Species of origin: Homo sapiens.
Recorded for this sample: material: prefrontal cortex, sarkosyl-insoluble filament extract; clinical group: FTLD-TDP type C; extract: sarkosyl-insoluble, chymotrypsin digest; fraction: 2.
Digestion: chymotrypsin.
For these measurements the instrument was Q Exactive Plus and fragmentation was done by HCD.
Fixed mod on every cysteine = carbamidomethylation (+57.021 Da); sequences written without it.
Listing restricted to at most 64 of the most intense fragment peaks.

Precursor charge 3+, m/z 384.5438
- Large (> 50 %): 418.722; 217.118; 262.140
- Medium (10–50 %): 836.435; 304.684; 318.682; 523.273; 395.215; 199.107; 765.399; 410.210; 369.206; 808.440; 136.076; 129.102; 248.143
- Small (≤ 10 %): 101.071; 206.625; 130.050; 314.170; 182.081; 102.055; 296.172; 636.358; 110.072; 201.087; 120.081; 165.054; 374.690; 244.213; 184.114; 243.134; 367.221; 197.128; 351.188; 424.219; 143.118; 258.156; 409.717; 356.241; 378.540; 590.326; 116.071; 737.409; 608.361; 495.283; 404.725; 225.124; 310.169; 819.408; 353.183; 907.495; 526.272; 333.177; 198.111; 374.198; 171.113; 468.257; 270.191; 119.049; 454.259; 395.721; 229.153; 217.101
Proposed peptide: RTHQIEAVPT
Confidence: secure
Modified residues: none
Molecular formula: C49H82N16O16
Explained intensity: 76%
Bonds covered: 7 of 9
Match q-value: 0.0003
Protein match: Sterol carrier protein 2 (SCP2, P22307)
Position in protein: 415-424
Peptide ends: one end was not made by the enzyme
Marked peaks: y2 = 217.118, b2 = 258.156, b3 = 395.215, b3^2+ = 198.111, b4 = 523.273, b4^2+ = 262.140, b5 = 636.358, b5^2+ = 318.682, b6 = 765.399, b7 = 836.435, b7^2+ = 418.722, b8^2+ = 468.257, y1-H2O = 102.055, y2-H2O = 199.107, b5-NH3^2+ = 310.169, b6-H2O^2+ = 374.198, b6-NH3^2+ = 374.690, b7-NH3 = 819.408, b7-H2O^2+ = 409.717, b7-NH3^2+ = 410.210, a3 = 367.221, a5 = 608.361, a6 = 737.409, a7 = 808.440, precursor-H2O^3+ = 378.540, internal-AV-CO = 143.118, internal-AV = 171.113, internal-VP = 197.128, internal-EA = 201.087, internal-IE-H2O = 225.124, internal-IE = 243.134, internal-IEA = 314.170, imm Q = 101.071, imm H = 110.072